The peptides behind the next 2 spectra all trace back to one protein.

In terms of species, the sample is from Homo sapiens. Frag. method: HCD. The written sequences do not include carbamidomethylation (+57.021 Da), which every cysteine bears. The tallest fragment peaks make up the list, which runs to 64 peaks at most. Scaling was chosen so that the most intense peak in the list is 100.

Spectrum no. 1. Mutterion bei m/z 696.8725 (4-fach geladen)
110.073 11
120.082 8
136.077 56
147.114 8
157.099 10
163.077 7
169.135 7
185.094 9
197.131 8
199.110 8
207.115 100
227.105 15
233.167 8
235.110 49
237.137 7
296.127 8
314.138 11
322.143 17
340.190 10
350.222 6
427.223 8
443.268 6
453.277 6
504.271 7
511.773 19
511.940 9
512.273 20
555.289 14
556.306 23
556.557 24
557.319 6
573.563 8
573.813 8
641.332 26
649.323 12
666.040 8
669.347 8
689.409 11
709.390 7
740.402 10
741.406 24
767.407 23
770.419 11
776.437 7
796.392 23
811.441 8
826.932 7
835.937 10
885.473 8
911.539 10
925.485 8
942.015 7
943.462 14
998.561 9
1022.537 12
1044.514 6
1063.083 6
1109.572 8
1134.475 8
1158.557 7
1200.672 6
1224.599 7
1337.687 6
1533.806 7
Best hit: IKAYSPELIVHPVLDSPNAVHEVEK (highly likely)
Peak labels: 147.114 (y(1)), 504.271 (y(4)), 641.332 (y(5)), 740.402 (y(6)), 811.441 (y(7)), 925.485 (y(8)), 1022.537 (y(9)), 511.773 (y(9)++), 1109.572 (y(10)), 555.289 (y(10)++), 1224.599 (y(11)), 1337.687 (y(12)), 669.347 (y(12)++), 1533.806 (y(14)), 767.407 (y(14)++), 511.940 (y(14)+++), 835.937 (y(15)++), 885.473 (y(16)++), 942.015 (y(17)++), 998.561 (y(18)++), 666.040 (y(18)+++), 1063.083 (y(19)++), 741.406 (y(20)+++), 770.419 (y(21)+++), 826.932 (y(15)-H2O++), 296.127 (int. SPE-H2O), 314.138 (int. SPE), 322.143 (int. AYS), 340.190 (int. PEL), 350.222 (int. IVH), 427.223 (int. SPEL), 453.277 (int. PELI), 689.409 (int. PELIVH), 110.073 (immonium H), 136.077 (immonium Y), 512.273 (y(9)++ isotope)

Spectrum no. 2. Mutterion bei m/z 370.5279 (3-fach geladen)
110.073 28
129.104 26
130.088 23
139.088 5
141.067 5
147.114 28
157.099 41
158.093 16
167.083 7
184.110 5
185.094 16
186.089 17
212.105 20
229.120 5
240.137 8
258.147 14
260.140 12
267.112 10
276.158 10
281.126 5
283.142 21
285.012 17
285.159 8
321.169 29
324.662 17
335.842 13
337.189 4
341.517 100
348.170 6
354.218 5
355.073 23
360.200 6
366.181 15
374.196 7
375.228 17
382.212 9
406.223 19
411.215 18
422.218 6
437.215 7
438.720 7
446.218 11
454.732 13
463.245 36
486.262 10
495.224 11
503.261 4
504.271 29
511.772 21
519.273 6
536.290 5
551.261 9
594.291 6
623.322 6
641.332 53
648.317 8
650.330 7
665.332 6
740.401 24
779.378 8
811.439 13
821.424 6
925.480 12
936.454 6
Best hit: SPNAVHEVEK (almost certain)
Peak labels: 147.114 (y(1)), 276.158 (y(2)), 375.228 (y(3)), 504.271 (y(4)), 641.332 (y(5)), 321.169 (y(5)++), 740.401 (y(6)), 811.439 (y(7)), 406.223 (y(7)++), 925.480 (y(8)), 463.245 (y(8)++), 511.772 (y(9)++), 341.517 (y(9)+++), 185.094 (b(2)), 129.104 (y(1)-H2O), 130.088 (y(1)-NH3), 258.147 (y(2)-H2O), 486.262 (y(4)-H2O), 623.322 (y(5)-H2O), 454.732 (y(8)-NH3++), 503.261 (y(9)-NH3++), 167.083 (b(2)-H2O), 281.126 (b(3)-H2O), 157.099 (a(2)), 158.093 (int. NA-CO), 184.110 (int. PN-CO), 186.089 (int. NA), 212.105 (int. PN), 229.120 (int. EV), 267.112 (int. HE), 283.142 (int. PNA), 285.159 (int. NAV), 348.170 (int. VHE-H2O), 366.181 (int. VHE), 382.212 (int. PNAV), 422.218 (int. NAVH), 437.215 (int. AVHE), 495.224 (int. HEVE), 519.273 (int. PNAVH), 648.317 (int. PNAVHE), 110.073 (immonium H)

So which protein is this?
ATP-dependent (S)-NAD(P)H-hydrate dehydratase (NAXD, Q8IW45).

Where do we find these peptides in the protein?
IKAYSPELIVHPVLDSPNAVHEVEK (116-140), SPNAVHEVEK (131-140).

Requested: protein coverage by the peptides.
Coverage = 25/347 residues = 7%.